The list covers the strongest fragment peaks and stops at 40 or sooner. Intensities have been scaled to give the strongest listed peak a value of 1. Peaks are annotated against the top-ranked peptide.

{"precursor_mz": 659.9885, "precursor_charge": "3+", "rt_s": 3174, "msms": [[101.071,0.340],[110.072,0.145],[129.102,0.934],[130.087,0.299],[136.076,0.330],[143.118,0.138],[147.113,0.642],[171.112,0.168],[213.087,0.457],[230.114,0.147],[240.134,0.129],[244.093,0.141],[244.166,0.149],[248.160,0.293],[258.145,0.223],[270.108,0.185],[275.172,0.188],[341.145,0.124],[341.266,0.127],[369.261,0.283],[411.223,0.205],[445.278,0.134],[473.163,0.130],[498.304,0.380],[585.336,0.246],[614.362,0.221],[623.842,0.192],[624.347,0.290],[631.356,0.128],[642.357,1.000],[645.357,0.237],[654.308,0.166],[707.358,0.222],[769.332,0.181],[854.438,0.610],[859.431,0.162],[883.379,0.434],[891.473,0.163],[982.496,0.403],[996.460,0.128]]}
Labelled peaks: 147.113 -> y1, 248.160 -> y2, 411.223 -> y3, 654.308 -> y5, 769.332 -> y6, 883.379 -> y7, 996.460 -> y8, 369.261 -> b3, 498.304 -> b4, 585.336 -> b5, 642.357 -> b6, 854.438 -> b8, 982.496 -> b9, 129.102 -> y1-H2O, 130.087 -> y1-NH3, 624.347 -> b6-H2O, 341.266 -> a3, 614.362 -> a6, 213.087 -> int. PD, 244.093 -> int. DQ, 270.108 -> int. GPD, 341.145 -> int. PDQ, 473.163 -> int. NDNE, 101.071 -> immonium Q, 136.076 -> immonium Y
Top candidate: RVIESGPDQLNDNEYTK (almost certain, 99%)
Formula: C83H132N24O32 | Bonds covered: 12 of 16 | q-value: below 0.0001 | Protein match: [Pyruvate dehydrogenase [acetyl-transferring]]-phosphatase 1, mitochondrial (Pdp1, Q3UV70) | Protein positions: 367-383 | Neutral mass: 1976.944 Da | Order taken from the database: R1-I3, P7-D8, N13-E14

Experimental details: Sample source (organism): Mus musculus. Conditions of this sample: fraction: SAX fraction pH 11. Digestion enzyme: trypsin. Ion dissociation was performed by HCD.